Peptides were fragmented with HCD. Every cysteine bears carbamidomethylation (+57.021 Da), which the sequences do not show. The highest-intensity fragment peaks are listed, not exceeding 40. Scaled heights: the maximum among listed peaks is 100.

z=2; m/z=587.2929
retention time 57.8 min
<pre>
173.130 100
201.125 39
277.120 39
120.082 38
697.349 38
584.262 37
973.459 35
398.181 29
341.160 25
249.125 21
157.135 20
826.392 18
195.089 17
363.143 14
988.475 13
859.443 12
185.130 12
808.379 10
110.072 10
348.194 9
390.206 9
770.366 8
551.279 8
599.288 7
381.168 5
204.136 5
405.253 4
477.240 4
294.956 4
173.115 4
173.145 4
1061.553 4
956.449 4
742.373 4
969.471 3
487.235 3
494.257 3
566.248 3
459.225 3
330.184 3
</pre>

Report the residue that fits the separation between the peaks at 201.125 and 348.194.
The match is phenylalanine (F): gap 147.069, residue mass 147.068.

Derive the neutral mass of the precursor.
It is 1172.571 Da, since (m/z − 1.00728) × 2 gives that value.

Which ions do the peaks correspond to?
ion	m/z
imm. H	110.072
imm. F	120.082
a2	173.130
internal-GH	195.089
b2	201.125
internal-FE-CO	249.125
internal-FE	277.120
b3-H2O	330.184
y3	341.160
b3	348.194
internal-WGH	381.168
internal-IFE	390.206
y4	398.181
b4-H2O	459.225
b4	477.240
y8++	487.235
internal-LWGH	494.257
y5	584.262
y6	697.349
y7-H2O	808.379
y7	826.392
y8	973.459

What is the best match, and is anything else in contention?
#1 SIFELWGHGQ (confidence 0.99)

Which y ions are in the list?
y3, y4, y5, y6, y7 and y8.